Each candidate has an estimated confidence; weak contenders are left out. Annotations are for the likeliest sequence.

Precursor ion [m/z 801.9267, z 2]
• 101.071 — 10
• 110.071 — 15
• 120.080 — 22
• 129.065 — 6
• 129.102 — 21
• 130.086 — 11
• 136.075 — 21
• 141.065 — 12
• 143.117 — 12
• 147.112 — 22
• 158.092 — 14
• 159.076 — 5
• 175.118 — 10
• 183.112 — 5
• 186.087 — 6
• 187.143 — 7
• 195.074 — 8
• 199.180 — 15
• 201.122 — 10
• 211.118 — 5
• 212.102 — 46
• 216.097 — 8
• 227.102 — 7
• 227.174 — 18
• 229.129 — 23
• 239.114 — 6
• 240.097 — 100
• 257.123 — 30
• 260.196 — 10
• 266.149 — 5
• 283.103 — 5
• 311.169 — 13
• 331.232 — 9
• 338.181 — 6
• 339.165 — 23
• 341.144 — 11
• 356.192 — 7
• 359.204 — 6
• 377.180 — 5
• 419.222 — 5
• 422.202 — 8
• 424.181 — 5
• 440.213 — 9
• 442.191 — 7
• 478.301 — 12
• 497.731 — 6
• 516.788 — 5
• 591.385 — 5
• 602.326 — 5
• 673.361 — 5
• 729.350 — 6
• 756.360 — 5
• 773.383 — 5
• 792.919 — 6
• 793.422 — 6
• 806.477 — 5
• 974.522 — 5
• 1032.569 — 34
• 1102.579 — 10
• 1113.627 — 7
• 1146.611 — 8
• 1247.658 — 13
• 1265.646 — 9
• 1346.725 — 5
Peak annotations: 147.112 is y(1) +K, 260.196 is y(2) +I, 331.232 is y(3) +A, 478.301 is y(4) +F, 591.385 is y(5) +L, 806.477 is y(7) +NT, 1032.569 is y(9) +PE, 516.788 is y(9)++, 1146.611 is y(10) +N, 1247.658 is y(11) +T, 1346.725 is y(12) +V, 186.087 is b(1) +[Carbamidomethyl]-Q, 257.123 is b(2) +A, 356.192 is b(3) +V, 129.102 is y(1)-H2O, 130.086 is y(1)-NH3, 239.114 is b(2)-H2O, 240.097 is b(2)-NH3, 338.181 is b(3)-H2O, 339.165 is b(3)-NH3, 440.213 is b(4)-NH3, 158.092 is a(1), 229.129 is a(2), 792.919 is parent-H2O++, 183.112 is int VT-H2O, 201.122 is int VT, 212.102 is int NP, 216.097 is int TN, 227.102 is int PE, 341.144 is int NPE, 442.191 is int TNPE, 101.071 is Imm-Q, 120.080 is Imm-F, 793.422 is parent-H2O++ isotope
Shortlist:
1. [Carbamidomethyl]-QAVTNPENTLFAIK, probability 40%
Precursor neutral mass: 1601.839 Da

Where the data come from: Cleavage enzyme: trypsin. MS instrument: Q Exactive HF | fragmentation: HCD.